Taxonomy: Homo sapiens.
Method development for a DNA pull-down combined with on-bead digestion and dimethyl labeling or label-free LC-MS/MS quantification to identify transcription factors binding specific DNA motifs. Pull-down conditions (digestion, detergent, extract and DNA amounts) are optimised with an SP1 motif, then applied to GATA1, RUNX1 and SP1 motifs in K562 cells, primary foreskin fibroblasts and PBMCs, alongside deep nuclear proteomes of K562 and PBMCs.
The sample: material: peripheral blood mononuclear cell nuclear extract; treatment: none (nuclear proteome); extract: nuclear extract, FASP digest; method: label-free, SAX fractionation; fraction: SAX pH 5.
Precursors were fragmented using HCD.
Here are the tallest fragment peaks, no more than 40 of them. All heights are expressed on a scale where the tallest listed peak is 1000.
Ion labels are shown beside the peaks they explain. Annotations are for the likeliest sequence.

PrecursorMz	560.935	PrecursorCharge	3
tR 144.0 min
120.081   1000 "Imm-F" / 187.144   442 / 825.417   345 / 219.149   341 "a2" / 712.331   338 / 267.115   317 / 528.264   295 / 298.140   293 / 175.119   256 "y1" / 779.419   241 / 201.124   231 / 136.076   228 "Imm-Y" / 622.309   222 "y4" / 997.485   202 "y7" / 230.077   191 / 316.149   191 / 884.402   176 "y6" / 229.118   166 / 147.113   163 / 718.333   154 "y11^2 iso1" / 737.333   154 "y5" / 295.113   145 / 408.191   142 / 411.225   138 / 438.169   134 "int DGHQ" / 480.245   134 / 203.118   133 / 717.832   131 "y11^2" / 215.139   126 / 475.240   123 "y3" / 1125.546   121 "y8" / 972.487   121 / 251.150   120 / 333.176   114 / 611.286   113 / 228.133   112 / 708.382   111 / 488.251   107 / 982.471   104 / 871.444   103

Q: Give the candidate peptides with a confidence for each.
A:
1. FVDGHQLFDFYHR - 99%

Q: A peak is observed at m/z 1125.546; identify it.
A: Identity of m/z 1125.546: y8 - the last 8 residues (QLFDFYHR), charge 1+.

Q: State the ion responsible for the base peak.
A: mz=120.081; ion=Imm-F; description=the immonium ion of phenylalanine

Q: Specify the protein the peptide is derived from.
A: Galectin-related protein (LGALSL, Q3ZCW2), residues 138 to 150.

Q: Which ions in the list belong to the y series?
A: y1, y3, y4, y5, y6, y7, y8 and y11.